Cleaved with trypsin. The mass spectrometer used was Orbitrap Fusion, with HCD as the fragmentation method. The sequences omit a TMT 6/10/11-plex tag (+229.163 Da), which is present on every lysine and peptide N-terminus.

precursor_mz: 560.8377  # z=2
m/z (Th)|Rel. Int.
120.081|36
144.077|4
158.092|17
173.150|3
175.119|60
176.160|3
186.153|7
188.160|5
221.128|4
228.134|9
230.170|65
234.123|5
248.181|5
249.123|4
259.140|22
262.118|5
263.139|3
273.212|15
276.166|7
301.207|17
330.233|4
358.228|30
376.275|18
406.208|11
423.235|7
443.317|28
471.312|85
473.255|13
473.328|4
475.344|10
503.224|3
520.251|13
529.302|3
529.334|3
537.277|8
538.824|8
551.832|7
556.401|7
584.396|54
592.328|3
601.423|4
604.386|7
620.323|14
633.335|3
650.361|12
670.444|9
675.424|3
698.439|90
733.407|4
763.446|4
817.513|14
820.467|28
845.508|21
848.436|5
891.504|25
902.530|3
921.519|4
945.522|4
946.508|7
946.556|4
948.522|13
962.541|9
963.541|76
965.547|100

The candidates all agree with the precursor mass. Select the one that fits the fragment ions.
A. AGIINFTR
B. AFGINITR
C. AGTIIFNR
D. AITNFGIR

A

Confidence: 99%
Fragment annotation: y1 = 175.119, y2 = 276.166, y3 = 423.235, y4 = 537.277, y5 = 650.361, y6 = 763.446, y7 = 820.467, b1 = 301.207, b2 = 358.228, b3 = 471.312, b4 = 584.396, b5 = 698.439, b6 = 845.508, b7 = 946.556, y1-17 = 158.092, y2-17 = 259.140, y3-17 = 406.208, y4-17 = 520.251, y5-17 = 633.335, a1 = 273.212, a2 = 330.233, a3 = 443.317, a4 = 556.401, a5 = 670.444, a6 = 817.513, prec-18^2 = 551.832, internal FT-28 = 221.128, internal IN = 228.134, internal NF-28 = 234.123, internal FT = 249.123, internal NF = 262.118, imm(F) = 120.081, cleaved tag = 230.170
Further peaks fit a co-eluting peptide: QDFIDGTAEVK [z=3] - y1 = 376.275, b2 = 473.255, y2 = 475.344, y3 = 604.386, b3 = 620.323, y4 = 675.424, b4 = 733.407, b5 = 848.436, y7 = 948.522